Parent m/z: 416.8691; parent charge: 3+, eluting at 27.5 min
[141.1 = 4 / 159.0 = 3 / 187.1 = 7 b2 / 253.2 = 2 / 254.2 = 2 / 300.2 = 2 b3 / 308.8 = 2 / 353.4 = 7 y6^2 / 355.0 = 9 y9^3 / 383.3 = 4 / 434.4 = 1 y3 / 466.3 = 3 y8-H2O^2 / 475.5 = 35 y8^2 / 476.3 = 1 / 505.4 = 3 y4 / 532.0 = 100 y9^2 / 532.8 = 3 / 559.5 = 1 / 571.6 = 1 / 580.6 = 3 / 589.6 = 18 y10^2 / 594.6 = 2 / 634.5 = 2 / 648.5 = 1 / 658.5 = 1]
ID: ADLEDAEAMKR (confidence 99%)
Calculated mass: 1247.5816 Da; Mass error: +3.1 ppm; Intensity explained: 86%; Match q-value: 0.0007; Source protein: Paraflagellar rod protein PR40 (O81156); Protein positions: 36-46; Neutral mass: 1247.585 Da; Residues whose order the peaks leave open: E4-D5, A6-E7, M9-R11

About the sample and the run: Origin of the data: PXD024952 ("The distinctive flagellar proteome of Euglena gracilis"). Sample from Euglena gracilis. Conditions of this sample: strain: Z1; medium: Hutner's medium; material: flagellar fraction. The proteins were cleaved with trypsin. The instrument was LTQ Orbitrap Velos, and the fragmentation method was CID. Low-resolution MS/MS; allow 0.5 m/z on fragment masses.